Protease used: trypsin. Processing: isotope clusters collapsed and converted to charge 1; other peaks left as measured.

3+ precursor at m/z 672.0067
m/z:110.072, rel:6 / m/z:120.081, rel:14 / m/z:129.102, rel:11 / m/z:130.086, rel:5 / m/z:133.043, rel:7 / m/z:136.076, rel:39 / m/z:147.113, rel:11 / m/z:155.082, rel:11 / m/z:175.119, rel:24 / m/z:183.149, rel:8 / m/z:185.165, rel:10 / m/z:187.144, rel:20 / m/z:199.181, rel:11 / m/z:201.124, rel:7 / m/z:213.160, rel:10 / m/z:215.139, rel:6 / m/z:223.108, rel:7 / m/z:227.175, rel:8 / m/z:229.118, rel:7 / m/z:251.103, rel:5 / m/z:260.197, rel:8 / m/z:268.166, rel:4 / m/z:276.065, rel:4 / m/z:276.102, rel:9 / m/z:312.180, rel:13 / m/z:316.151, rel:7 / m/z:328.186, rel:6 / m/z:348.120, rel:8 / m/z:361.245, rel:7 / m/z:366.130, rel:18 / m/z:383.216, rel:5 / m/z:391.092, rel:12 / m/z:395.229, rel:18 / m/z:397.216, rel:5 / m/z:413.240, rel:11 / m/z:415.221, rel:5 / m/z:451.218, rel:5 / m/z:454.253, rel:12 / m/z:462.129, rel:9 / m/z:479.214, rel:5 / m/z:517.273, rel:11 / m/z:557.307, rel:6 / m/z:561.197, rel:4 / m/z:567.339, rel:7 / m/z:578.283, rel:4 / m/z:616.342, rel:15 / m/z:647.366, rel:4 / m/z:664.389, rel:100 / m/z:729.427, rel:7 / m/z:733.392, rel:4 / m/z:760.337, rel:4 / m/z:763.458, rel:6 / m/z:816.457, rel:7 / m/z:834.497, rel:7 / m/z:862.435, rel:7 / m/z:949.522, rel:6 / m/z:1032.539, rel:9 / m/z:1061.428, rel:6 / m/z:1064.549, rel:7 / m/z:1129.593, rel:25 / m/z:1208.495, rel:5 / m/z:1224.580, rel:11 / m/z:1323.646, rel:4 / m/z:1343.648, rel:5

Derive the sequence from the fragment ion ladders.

The precursor, m/z 672.0067 with charge state 3+, has neutral mass 2012.998 Da.

y series, C-terminal residue first, counted from water plus a proton (19.018):
y1 175.119: +156.101 = R
y2 312.180: +137.061 = H
y3 383.216: +71.036 = A
y4 454.253: +71.037 = A
y5 567.339: +113.086 = L/I
y6 664.389: +97.050 = P
y7 763.458: +99.069 = V
y8 834.497: +71.039 = A
y9 949.522: +115.025 = D
y10 1064.549: +115.027 = D
y11 1224.580: +160.031 = C(+57.02)
y12 1323.646: +99.066 = V
Difference between MH+ and the last y ion: 690.36 = unidentified residues

Here is the b series, read from the N-terminus and starting from a proton (1.007):
b2 251.103: +250.096 = a gap, perhaps S + Y
b3 366.130: +115.027 = D
b4 479.214: +113.084 = L/I
b5 578.283: +99.069 = V

The complement of y 1323.646 lies 113.08 from b 578.283: L/I

So far the sequence reads (250.096 Da)DLVLVC[Carbamidomethyl]DDAVPLAAHR, with masses in place of the unread parts. Mass does not tell L from I, so L stands for either.

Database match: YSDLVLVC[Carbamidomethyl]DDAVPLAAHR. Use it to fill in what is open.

250.096 = YS (calculated 250.095)
Calculated mass 2012.999 Da; observed 2012.998 Da.

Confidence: 99%
Fragment matches:
110.072  Imm-H
133.043  Imm-C(cam)
136.076  Imm-Y
175.119  y1
185.165  internal LV-28
201.124  internal DL-28
213.160  internal LV
223.108  a2
229.118  internal DL
251.103  b2
268.166  internal AVP
276.065  internal C[Carbamidomethyl]D
312.180  y2
316.151  internal SDL
328.186  internal DLV
348.120  b3-18
366.130  b3
383.216  y3
391.092  internal C[Carbamidomethyl]DD
415.221  internal SDLV
451.218  a4
454.253  y4
462.129  internal C[Carbamidomethyl]DDA
479.214  b4
567.339  y5
578.283  b5
647.366  y6-17
664.389  y6
763.458  y7
834.497  y8
949.522  y9
1064.549  y10
1224.580  y11
1323.646  y12